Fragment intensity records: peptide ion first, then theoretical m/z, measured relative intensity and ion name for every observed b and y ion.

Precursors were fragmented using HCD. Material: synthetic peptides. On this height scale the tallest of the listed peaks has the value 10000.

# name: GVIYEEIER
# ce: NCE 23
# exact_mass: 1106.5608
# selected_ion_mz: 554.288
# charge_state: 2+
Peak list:
157.10 / 1400 = b2,
175.12 / 400 = y1,
270.18 / 3899 = b3,
304.16 / 600 = y2,
417.25 / 700 = y3,
419.70 / 1000 = y6²⁺,
433.24 / 700 = b4,
476.24 / 6699 = y7²⁺,
546.29 / 2100 = y4,
562.29 / 500 = b5,
675.33 / 5400 = y5,
691.33 / 300 = b6,
804.41 / 200 = b7,
838.39 / 10000 = y6,
933.46 / 100 = b8,
951.48 / 2900 = y7

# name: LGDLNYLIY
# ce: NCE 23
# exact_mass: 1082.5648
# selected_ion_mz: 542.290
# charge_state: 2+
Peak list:
182.08 / 10000 = y1,
295.17 / 1801 = y2,
676.33 / 1200 = b6,
789.41 / 4199 = b7,
902.50 / 3899 = b8

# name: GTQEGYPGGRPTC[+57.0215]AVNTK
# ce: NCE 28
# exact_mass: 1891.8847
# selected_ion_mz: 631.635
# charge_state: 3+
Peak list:
159.08 / 300 = b2,
248.16 / 200 = y2,
287.14 / 300 = b3,
362.20 / 200 = y3,
416.18 / 400 = b4,
473.20 / 100 = b5,
552.28 / 100 = y10²⁺,
580.80 / 400 = y11²⁺,
629.32 / 10000 = y12²⁺,
636.26 / 300 = b6,
710.85 / 1100 = y13²⁺,
739.36 / 4800 = y14²⁺,
803.89 / 3799 = y15²⁺,
867.92 / 900 = y16²⁺,
890.44 / 200 = y8